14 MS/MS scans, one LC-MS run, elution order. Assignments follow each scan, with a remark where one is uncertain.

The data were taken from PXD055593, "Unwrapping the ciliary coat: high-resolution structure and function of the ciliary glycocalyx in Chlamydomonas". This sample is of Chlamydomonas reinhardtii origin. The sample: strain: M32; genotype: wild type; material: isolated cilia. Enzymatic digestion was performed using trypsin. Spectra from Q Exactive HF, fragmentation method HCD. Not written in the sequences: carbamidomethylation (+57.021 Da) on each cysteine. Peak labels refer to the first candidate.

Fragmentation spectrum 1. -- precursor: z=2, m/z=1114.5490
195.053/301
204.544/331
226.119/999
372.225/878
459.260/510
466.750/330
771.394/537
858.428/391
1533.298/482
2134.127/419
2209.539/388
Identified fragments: y3 +PQK at 372.225, y4 +S at 459.260, y8 at 771.394, y9 +S at 858.428, internal PQ at 226.119
Candidate: ISPGAGGSAGGVGSGGLSSPGSASPQK with an M+1 precursor (tentative)

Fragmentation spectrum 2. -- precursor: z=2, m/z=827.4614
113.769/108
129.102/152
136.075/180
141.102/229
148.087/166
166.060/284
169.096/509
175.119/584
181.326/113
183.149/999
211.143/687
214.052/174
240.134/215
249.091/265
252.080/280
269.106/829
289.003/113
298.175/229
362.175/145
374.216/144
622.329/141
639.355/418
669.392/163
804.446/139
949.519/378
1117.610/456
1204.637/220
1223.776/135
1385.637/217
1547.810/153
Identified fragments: y1 +R at 175.119, y4 +AGA at 374.216, y7 +PPA at 639.355, y11 at 949.519, y13 +PA at 1117.610, y14 +S at 1204.637, b2 +AP at 169.096, b3 +A at 240.134, y7-NH3 at 622.329, a2 at 141.102, internal PIS at 298.175
Candidate: APAPISPAPAAAPPAAGAR (good)

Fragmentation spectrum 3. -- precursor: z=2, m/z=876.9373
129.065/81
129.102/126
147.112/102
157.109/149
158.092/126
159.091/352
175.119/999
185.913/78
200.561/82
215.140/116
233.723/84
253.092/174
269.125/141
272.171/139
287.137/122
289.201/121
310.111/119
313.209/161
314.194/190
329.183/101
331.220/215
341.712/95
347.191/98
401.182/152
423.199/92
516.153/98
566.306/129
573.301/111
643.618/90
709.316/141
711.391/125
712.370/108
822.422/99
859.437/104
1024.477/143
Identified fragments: y1 +R at 175.119, y2 +R at 331.220, b3 +ASQ at 287.137, b7 at 709.316, b8 +L at 822.422, b10 +SD at 1024.477, y1-H2O at 157.109, y1-NH3 at 158.092, y2-H2O at 313.209, y2-NH3 at 314.194, y6-H2O at 711.391, y6-NH3 at 712.370, b3-H2O at 269.125, internal HD at 253.092, internal SQL at 329.183, internal LGHD at 423.199
Candidate: ASQLGHDLSDSPVDRR (good)

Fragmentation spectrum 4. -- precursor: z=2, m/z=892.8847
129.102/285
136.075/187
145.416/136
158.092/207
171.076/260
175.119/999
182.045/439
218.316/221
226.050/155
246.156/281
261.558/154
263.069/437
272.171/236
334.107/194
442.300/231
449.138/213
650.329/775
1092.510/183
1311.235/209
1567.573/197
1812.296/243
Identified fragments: y1 +R at 175.119, y2 +A at 246.156, y6 at 650.329, y10 at 1092.510, b2 +DM[Oxidation] at 263.069, b3 +A at 334.107, b4 +D at 449.138, y1-NH3 at 158.092
Candidate: DM[Oxidation]ADMIQQAN[Deamidated]GAFEAR (fair)

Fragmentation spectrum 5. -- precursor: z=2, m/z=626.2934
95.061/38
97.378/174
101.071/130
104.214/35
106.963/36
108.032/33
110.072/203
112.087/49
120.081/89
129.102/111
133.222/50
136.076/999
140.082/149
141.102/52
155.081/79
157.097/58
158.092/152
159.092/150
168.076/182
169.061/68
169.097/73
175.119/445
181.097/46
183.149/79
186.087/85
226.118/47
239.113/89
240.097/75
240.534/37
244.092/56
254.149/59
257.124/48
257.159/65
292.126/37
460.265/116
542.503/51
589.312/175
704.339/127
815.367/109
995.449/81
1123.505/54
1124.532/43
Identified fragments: y1 +R at 175.119, y3 +WV at 460.265, y4 +E at 589.312, y5 +D at 704.339, y7 +YQ at 995.449, y9 +GA at 1123.505, b2 +QG at 186.087, b3 +A at 257.124, y2-NH3 at 257.159, y6-NH3 at 815.367, b2-H2O at 168.076, b2-NH3 at 169.061, b3-H2O at 239.113, b3-NH3 at 240.097, a1 at 101.071, a2 at 158.092, internal QD at 244.092, internal YQ at 292.126, R-NH3 immonium at 112.087, Y immonium at 136.076, W immonium at 159.092
Candidate: QGAYQDEWVR (firm)

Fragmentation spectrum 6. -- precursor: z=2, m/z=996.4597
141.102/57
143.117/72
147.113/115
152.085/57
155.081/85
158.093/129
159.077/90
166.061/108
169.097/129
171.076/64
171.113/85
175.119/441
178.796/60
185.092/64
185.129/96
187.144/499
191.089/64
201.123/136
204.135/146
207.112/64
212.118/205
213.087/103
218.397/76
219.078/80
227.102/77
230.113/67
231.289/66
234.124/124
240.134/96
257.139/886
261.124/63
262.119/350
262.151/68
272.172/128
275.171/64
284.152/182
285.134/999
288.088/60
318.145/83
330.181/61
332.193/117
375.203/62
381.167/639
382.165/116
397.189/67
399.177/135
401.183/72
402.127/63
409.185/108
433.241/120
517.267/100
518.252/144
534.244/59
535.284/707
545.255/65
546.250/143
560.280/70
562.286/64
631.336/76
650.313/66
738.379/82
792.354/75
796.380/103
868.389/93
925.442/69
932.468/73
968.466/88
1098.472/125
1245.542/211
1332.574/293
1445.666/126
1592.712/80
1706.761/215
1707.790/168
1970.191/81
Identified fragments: y1 +R at 175.119, y2 +S at 262.151, y5 +SSV at 535.284, y6 +D at 650.313, y8 +MS at 868.389, y10 +TE at 1098.472, y11 +F at 1245.542, y12 +S at 1332.574, y13 +I at 1445.666, y14 +F at 1592.712, y15 +N at 1706.761, b2 +HF at 285.134, b3 +N at 399.177, b4 +F at 546.250, y1-NH3 at 158.093, y5-H2O at 517.267, y5-NH3 at 518.252, b3-H2O at 381.167, a2 at 257.139, internal IS at 201.123, internal MS at 219.078, internal FN-CO at 234.124, internal FN at 262.119, internal NFI at 375.203, internal FNF at 409.185
Candidate: HFNFISFTEMSDSSVSR with an M+1 precursor (firm)

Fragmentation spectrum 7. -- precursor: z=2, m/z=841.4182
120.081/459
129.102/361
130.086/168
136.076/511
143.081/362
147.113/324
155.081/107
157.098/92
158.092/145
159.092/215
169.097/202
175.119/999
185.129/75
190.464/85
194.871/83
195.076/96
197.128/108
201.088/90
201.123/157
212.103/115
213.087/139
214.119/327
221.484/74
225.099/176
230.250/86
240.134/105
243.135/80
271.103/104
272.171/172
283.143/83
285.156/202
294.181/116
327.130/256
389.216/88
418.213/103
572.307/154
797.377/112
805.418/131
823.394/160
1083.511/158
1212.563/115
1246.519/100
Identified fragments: y1 +R at 175.119, y7 at 805.418, y9 +YD at 1083.511, y10 +E at 1212.563, b2 +AA at 143.081, b3 +A at 214.119, b4 +A at 285.156, y1-NH3 at 158.092, Y immonium at 136.076
Candidate: AAAAALEYDLTMGLDR with an M+1 precursor (fair)

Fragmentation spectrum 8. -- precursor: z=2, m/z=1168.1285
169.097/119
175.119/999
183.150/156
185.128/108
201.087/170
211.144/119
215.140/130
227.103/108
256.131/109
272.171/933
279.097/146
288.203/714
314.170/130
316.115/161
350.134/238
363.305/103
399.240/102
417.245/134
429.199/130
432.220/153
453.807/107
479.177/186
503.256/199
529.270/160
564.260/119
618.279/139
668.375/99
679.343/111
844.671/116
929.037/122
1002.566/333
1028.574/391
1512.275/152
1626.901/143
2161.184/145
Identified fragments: y1 +R at 175.119, y2 +I at 288.203, y3 +E at 417.245, y8 at 1002.566, y17^2 at 1028.574, b2 +YD at 279.097, b3 +A at 350.134, b4 +E at 479.177, internal PI-CO at 183.150, internal AE at 201.087, internal PI at 211.144, internal AEL at 314.170, internal DAE at 316.115, internal DAEL at 429.199
Candidate: YDAELVKDELRPIVFEEIR with an M+1 precursor (good)

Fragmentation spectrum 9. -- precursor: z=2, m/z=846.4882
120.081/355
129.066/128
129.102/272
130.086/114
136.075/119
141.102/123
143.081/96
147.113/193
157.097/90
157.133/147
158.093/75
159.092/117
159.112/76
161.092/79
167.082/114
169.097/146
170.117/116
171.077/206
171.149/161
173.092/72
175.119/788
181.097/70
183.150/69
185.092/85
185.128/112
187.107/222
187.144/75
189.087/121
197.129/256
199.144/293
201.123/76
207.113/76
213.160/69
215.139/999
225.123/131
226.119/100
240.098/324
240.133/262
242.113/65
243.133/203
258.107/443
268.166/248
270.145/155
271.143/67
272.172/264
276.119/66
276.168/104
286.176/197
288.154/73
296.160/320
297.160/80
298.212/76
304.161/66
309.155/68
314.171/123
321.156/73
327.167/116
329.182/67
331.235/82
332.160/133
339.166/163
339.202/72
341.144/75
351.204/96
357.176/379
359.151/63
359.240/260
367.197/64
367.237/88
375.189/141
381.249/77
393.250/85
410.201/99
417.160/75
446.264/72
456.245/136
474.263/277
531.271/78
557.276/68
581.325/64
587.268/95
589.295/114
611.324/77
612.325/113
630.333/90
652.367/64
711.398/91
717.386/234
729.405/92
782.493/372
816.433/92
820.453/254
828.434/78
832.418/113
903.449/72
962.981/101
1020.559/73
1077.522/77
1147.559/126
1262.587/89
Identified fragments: y1 +K at 147.113, y3 +FV at 393.250, y5 +ST at 581.325, y6 +A at 652.367, y8 +PA at 820.453, y10 +SL at 1020.559, b2 +ST at 189.087, b3 +S at 276.119, b4 +V at 375.189, b5 +V at 474.263, y1-H2O at 129.102, y1-NH3 at 130.086, b2-H2O at 171.077, b3-H2O at 258.107, b4-H2O at 357.176, b5-H2O at 456.245, a2 at 161.092, a5 at 446.264, internal PAA at 240.133, internal SVV-H2O at 268.166, internal TSV-H2O at 270.145, internal SVV at 286.176, internal TSV at 288.154, internal VVV at 298.212, internal PAAS at 327.167, F immonium at 120.081
Candidate: STSVVVVSLPAASTFVK (firm)

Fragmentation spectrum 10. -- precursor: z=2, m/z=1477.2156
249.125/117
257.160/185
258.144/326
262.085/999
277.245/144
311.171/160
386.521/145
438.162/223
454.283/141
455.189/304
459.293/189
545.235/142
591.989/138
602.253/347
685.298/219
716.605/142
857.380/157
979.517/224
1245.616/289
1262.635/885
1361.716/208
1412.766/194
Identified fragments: y4 at 459.293, y9 at 979.517, y12 +PAD at 1262.635, y13 +V at 1361.716, b2 +NM[Oxidation] at 262.085, y2-H2O at 257.160, y2-NH3 at 258.144, y12-NH3 at 1245.616, b3-CH4SO at 311.171, internal FT at 249.125, internal PADGN at 455.189, internal PADGNF at 602.253
Candidate: NM[Oxidation]ISGAAQADVCLLMVPADGNFTTAIQK with an M+1 precursor (tentative); or NM[Oxidation]ISGAAQ[Deamidated]ADVCLLMVPADGNFTTAIQK (speculative)
Deamidation and a 13C precursor both add about 1 Da.

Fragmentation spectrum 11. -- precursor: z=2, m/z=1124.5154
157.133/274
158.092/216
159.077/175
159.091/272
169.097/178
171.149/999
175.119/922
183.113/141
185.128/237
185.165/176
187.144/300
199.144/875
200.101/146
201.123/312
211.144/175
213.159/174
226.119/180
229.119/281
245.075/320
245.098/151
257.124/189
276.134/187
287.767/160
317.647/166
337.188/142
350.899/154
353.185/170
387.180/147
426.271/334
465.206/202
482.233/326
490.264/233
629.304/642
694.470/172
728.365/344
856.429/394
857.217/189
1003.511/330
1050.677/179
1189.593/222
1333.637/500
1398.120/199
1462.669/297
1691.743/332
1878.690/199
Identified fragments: y1 +R at 175.119, y4 +SGY at 482.233, y5 +F at 629.304, y6 +V at 728.365, y7 +Q at 856.429, y8 +F at 1003.511, y9 +W at 1189.593, y11 +GS at 1333.637, y12 +E at 1462.669, y15 +GGD at 1691.743, b2 +VV at 199.144, y1-NH3 at 158.092, y4-NH3 at 465.206, a2 at 171.149, internal VL-CO at 185.165, internal LD-CO at 201.123, internal VL at 213.159, internal LD at 229.119, internal DE at 245.075, internal FQ at 276.134, W immonium at 159.091
Candidate: VVLDEGGDEGSWFQVFSGYR with an M+1 precursor (firm)

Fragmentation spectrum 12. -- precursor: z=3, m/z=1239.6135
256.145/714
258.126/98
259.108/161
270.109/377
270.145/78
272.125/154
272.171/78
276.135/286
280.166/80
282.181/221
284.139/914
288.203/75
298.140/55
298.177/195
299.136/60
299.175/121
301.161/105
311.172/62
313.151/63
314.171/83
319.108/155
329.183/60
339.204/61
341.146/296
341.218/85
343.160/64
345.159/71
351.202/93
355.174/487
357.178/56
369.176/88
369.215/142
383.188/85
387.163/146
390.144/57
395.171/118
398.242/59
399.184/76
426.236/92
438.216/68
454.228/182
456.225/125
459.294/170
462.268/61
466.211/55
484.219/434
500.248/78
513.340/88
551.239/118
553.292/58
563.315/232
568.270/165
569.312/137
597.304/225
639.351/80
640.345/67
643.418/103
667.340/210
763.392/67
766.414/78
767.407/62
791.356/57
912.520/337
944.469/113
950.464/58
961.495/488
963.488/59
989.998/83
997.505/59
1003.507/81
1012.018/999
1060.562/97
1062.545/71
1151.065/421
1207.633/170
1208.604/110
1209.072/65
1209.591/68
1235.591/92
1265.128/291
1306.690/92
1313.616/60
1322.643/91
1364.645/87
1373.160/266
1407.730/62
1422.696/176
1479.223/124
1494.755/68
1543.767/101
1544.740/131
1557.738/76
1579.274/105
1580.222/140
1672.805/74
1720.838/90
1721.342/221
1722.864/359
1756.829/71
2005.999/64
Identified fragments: y2 +LR at 288.203, y4 +SS at 462.268, y5 +T at 563.315, y7 +AE at 763.392, y9 +PT at 961.495, y10 +V at 1060.562, y11 +F at 1207.633, y12 +V at 1306.690, y13 +T at 1407.730, y16 +PMS at 1722.864, y19^2 +GSR at 1012.018, y21^2 +YD at 1151.065, y23^2 +ID at 1265.128, y24^2 +D at 1322.643, y25^2 +T at 1373.160, y26^2 +V at 1422.696, y27^2 +L at 1479.223, y28^2 +E at 1543.767, y29^2 +A at 1579.274, y31^2 +PW at 1720.838, b2 +FQ at 276.135, y9-NH3 at 944.469, y19-NH3 at 2005.999, y19-NH3^2 at 1003.507, y24-H2O^2 at 1313.616, y25-NH3^2 at 1364.645, b2-H2O at 258.126, b2-NH3 at 259.108, b3-H2O at 355.174, internal PTA at 270.145, internal VPT-H2O at 280.166, internal VPT at 298.177, internal GSR at 301.161, internal AEL at 314.171, internal VPTA at 369.215, internal PWAE at 484.219, internal WAEL at 500.248, internal PWAEL at 597.304, y31^2 13C at 1721.342
Candidate: FQPWAELVTDIDYDGSRPMSTVFVPTAETSSLR with an M+1 precursor (firm)

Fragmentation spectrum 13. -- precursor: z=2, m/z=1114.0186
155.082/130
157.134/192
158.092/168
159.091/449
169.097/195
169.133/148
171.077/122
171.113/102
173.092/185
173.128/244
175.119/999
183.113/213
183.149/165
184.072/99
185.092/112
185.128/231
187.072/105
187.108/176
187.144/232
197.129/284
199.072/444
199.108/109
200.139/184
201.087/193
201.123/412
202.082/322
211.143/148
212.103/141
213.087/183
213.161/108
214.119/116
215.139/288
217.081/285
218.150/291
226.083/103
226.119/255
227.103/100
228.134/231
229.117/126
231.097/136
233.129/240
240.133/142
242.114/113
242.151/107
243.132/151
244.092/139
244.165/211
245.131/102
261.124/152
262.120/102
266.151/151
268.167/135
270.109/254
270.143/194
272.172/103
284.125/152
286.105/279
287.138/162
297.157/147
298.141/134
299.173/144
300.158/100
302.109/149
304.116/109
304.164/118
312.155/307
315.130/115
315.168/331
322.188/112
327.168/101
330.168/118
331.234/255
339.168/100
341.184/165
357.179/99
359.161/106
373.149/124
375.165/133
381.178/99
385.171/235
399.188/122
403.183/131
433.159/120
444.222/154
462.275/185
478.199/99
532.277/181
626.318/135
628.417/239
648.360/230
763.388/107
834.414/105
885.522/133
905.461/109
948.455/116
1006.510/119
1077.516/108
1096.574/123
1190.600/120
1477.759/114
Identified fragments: y2 +AK at 218.150, y3 +L at 331.234, y4 +M at 462.275, y5 +W at 648.360, y6 +D at 763.388, y7 +A at 834.414, y8 +A at 905.461, y9 +T at 1006.510, b2 +ES at 217.081, b3 +L at 330.168, y2-H2O at 200.139, y2-NH3 at 201.123, b2-H2O at 199.072, b3-H2O at 312.155, b4-H2O at 399.188, b6-H2O at 626.318, internal LSN-H2O at 297.157, internal NLA at 299.173, internal LSN at 315.168, internal DWM at 433.159, W immonium at 159.091
Candidate: ESLSNLAEN[Deamidated]FDTAADWMLAK (fair); or ESLSNLAENFDTAADWMLAK with an M+1 precursor (speculative); or ESLSN[Deamidated]LAENFDTAADWMLAK (speculative)
Deamidation and a 13C precursor both add about 1 Da.

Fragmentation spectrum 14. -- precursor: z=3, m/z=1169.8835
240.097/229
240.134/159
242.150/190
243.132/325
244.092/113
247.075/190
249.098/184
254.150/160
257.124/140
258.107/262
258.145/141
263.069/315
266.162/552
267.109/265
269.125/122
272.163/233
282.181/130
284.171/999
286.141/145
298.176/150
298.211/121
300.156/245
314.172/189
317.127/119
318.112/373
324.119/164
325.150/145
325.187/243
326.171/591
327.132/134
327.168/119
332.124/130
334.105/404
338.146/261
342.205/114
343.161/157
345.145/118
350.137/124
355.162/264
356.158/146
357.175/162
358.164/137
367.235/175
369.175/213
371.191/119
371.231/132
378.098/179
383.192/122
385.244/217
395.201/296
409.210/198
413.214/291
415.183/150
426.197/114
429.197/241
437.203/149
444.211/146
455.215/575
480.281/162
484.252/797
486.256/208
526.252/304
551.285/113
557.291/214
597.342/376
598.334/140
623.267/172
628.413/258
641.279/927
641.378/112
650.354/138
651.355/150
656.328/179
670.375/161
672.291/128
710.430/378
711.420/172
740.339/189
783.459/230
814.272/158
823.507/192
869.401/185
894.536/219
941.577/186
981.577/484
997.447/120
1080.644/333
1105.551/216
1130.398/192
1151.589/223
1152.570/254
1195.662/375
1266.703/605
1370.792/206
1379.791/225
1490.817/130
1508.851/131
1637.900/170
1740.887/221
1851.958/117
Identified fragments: y2 +HK at 284.171, y3 +E at 413.214, y4 +A at 484.252, y5 +I at 597.342, y6 +L at 710.430, y7 +L at 823.507, y8 +A at 894.536, y9 +S at 981.577, y10 +V at 1080.644, y11 +D at 1195.662, y11^2 at 598.334, y12 +A at 1266.703, y13 +L at 1379.791, y14 +Q[Deamidated] at 1508.851, y15 +E at 1637.900, y17 +DV at 1851.958, b3 +AM[Oxidation]D at 334.105, b7 at 814.272, b10 +MGQ at 1130.398, y2-H2O at 266.162, y3-H2O at 395.201, y14-H2O at 1490.817, internal VSA-H2O at 240.134, internal SAL-H2O at 254.150, internal VSA at 258.145, internal SAL at 272.163, internal ADV at 286.141, internal ALL at 298.211, internal LAD at 300.156, internal LEA at 314.172, internal MGQ at 317.127, internal PDL at 326.171, internal DSF-H2O at 332.124, internal AEH at 338.146, internal DSF at 350.137, internal DLE at 358.164, internal VSAL at 371.231, internal SALL at 385.244, internal EADV at 415.183, internal DLEA at 429.197, internal PDLE at 455.215, internal PDLEA at 526.252, internal PDLEAD at 641.279
Candidate: AM[Oxidation]DMDSFMGQPDLEADVEQ[Deamidated]LADVSALLIAEHK with an M+1 precursor (speculative); or AMDM[Oxidation]DSFMGQPDLEADVEQLADVSALLIAEHK with an M+2 precursor (speculative); or AM[Oxidation]DMDSFMGQPDLEADVEQLADVSALLIAEHK with an M+2 precursor (speculative); or AMDMDSFM[Oxidation]GQPDLEADVEQLADVSALLIAEHK with an M+2 precursor (speculative)